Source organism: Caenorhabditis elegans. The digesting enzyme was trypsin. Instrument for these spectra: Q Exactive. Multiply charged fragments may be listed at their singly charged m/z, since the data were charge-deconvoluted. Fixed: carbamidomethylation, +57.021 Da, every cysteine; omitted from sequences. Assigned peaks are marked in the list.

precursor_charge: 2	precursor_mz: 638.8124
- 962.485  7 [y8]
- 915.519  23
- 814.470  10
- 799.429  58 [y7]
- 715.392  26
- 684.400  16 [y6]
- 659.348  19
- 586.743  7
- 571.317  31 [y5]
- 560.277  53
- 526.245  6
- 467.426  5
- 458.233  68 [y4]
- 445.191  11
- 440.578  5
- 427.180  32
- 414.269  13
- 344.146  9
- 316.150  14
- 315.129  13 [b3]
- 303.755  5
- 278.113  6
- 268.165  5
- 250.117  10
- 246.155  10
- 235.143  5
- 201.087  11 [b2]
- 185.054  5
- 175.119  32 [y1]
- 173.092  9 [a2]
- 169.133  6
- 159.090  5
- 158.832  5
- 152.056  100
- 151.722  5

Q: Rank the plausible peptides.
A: {"AENYDILPADR": "99%"}